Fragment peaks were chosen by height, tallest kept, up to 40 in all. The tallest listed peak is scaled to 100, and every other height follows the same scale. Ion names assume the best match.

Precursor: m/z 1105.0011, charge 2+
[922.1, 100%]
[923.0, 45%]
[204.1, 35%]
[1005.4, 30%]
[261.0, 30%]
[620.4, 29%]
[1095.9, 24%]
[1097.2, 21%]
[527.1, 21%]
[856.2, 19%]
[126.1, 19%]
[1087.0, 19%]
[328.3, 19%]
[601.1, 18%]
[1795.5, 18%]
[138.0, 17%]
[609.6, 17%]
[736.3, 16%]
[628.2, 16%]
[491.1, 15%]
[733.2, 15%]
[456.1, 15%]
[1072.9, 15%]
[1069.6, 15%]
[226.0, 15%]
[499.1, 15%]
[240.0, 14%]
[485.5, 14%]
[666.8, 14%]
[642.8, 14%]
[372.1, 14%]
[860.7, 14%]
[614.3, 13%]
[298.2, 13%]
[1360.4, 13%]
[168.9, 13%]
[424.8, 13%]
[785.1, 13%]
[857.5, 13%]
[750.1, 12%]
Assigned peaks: [(1005.4, "y9"), (261.0, "y2"), (1095.9, "parent-18(2+)"), (527.1, "b5"), (856.2, "b8"), (628.2, "b6"), (491.1, "y4"), (733.2, "y6"), (1069.6, "y19(2+)"), (499.1, "a5"), (372.1, "y3-18"), (298.2, "b3"), (168.9, "b2")]
Best hit: APETQTEVSNM[+15.9949]SANIETENK
ID confidence: 99%
Modifications: oxidation on M11
Elemental formula: C88H145N25O39S
Calculated mass: 2207.9852 Da
Matched intensity: 30%
Bond coverage: 10 of 19
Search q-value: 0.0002
Protein: Coilin (coil, A1Z7A8)

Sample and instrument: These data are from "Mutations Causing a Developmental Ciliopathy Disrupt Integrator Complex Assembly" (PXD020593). Organisms in this study: Drosophila melanogaster and Homo sapiens. Protease: trypsin. Spectra were acquired on Orbitrap Fusion. Expect fragment mass errors of up to 0.5 m/z.